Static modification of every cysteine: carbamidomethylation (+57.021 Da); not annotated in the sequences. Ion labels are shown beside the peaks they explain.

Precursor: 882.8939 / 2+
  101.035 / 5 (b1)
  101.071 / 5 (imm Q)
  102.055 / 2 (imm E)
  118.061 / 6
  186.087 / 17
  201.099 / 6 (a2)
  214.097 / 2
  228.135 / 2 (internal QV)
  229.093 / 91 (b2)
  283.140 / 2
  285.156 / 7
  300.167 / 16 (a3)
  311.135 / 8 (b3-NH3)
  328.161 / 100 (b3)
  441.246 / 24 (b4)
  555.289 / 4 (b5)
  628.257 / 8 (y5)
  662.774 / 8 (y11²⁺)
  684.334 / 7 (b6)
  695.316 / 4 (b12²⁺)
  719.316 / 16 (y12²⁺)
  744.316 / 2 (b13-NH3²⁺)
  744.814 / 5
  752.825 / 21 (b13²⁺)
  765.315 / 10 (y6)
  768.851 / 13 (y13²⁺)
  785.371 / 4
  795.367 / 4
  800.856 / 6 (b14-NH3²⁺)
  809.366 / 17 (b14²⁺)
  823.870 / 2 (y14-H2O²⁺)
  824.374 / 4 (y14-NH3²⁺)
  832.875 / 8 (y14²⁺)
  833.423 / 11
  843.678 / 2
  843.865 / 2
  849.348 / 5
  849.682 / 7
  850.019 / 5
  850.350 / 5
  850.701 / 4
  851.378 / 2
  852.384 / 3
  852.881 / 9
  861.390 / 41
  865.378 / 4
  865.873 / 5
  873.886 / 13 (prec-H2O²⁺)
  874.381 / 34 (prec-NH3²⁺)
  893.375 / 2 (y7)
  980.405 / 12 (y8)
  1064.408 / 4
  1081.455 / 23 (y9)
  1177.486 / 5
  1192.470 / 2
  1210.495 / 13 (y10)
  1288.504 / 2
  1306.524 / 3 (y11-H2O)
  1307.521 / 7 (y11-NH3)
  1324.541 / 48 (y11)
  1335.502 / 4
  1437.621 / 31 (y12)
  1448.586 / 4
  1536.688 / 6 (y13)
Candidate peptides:
1) [+43.0058]-GQVINETSQHHDDLE: 99%
Elemental formula: C71H109N23O30
Explained intensity: 77%
Bond coverage: 13 of 14
From protein: Vimentin (VIM, P08670)
Residues: 452-466
Order taken from the database: H11-D12

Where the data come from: The analysed material came from Homo sapiens. Sample conditions: material: cells; strain: 143B.TK- and its rho0 derivative (mixed); method: SILAC labelling, Q Exactive; silac mix: rho0 cells versus parental 143B.TK- cells; extract: TiO2 phosphopeptide enrichment. The data were collected using HCD fragmentation.